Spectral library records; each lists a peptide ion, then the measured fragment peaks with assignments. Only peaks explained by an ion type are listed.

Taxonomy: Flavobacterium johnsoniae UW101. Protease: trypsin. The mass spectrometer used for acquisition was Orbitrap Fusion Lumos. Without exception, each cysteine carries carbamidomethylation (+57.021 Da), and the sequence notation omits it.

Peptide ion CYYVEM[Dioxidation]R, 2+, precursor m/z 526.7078
729.319 (1000) <y5>
296.105 (857) <a2>
566.257 (425) <y4>
175.118 (328) <y1>
136.075 (321) <Y immonium>
338.148 (207) <y2>
467.188 (191) <y3>
Conf.: highly likely

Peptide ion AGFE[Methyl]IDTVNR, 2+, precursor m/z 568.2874
717.385 (1000) <y6>
604.302 (934) <y5>
120.080 (856) <F immonium>
860.442 (637) <y7>
489.276 (546) <y4>
276.133 (253) <b3>
263.138 (232) <internal FE[Methyl]-CO>
419.190 (141) <b4>
391.196 (132) <a4>
291.133 (132) <internal FE[Methyl]>
175.118 (116) <y1>
289.160 (111) <y2>
348.154 (107) <internal GFE[Methyl]>
272.134 (90) <y2-NH3>
421.719 (64) <y7-H2O 2+>
842.437 (64) <y7-H2O>
388.227 (63) <y3>
Conf.: highly likely